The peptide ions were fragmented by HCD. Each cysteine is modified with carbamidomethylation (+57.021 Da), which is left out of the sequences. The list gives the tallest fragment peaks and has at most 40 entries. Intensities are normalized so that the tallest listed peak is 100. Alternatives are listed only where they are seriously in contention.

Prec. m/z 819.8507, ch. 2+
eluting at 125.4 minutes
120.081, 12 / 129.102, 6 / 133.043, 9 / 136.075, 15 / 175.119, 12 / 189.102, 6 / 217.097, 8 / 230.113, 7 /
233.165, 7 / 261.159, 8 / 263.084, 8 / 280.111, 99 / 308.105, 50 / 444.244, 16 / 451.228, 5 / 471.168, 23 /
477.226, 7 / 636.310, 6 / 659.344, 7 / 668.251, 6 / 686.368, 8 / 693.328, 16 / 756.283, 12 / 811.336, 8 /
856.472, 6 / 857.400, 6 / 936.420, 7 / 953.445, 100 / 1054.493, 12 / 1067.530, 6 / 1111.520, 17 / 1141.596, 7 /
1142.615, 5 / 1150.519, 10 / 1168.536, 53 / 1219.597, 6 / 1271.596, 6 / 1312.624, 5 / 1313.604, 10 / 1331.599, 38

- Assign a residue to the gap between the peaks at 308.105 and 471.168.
  Difference 163.063, in line with tyrosine (Y) (residue mass 163.063).

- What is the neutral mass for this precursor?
  A neutral mass of 1637.687 Da follows from (m/z − 1.00728) × 2.

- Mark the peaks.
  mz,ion
953.445,y8
280.111,a2
1168.536,y11
308.105,b2
1331.599,y12
471.168,b3
1111.520,y10
693.328,y6
136.075,imm(Y)
175.119,y1
120.081,imm(F)
1054.493,y9
1150.519,y11-H2O
133.043,a1
811.336,prec-NH3^2
477.226,y8^2
936.420,y8-NH3
636.310,y5
668.251,b6-H2O
451.228,y3

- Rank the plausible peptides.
  - CFYGGTPYGGQFER [0.99]

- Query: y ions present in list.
  y1, y3, y5, y6, y8, y9, y10, y11 and y12.